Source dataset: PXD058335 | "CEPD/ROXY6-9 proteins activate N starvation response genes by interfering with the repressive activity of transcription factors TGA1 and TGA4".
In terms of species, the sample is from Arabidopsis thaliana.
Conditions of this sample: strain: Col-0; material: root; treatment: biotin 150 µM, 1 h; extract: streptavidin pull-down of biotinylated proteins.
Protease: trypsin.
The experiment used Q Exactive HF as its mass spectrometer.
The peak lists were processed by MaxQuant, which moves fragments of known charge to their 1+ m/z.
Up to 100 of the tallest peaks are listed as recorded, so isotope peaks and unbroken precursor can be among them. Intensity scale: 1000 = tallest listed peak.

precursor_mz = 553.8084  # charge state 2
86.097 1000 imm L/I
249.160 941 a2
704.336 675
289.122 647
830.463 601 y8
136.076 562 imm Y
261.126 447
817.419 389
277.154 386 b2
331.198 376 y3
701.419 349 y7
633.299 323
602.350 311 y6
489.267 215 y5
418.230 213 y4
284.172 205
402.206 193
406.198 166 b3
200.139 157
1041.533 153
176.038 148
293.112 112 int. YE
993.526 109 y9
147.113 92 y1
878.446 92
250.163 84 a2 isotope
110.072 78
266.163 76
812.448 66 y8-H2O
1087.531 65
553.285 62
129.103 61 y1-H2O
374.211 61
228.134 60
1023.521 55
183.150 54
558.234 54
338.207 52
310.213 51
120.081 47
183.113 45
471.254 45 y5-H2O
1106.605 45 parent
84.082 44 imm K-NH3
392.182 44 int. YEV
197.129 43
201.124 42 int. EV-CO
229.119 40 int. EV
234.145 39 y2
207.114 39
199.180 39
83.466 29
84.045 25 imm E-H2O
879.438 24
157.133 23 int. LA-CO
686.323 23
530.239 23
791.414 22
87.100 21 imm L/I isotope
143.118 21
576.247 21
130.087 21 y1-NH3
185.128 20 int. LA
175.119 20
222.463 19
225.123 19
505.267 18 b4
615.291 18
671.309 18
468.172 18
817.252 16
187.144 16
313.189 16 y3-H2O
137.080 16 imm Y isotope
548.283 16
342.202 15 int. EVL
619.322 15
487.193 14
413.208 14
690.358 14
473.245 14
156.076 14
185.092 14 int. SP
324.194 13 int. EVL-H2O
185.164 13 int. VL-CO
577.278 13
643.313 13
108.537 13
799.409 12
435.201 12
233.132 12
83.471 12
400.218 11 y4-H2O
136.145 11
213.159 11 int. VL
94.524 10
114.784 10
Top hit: LYEVLASPSK
Estimated confidence: near certain
Chemical formula: C51H83N11O16
Precursor error: +0.3 ppm
Bonds covered: 9 of 9
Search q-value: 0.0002
Order not fixed by the main ion series: none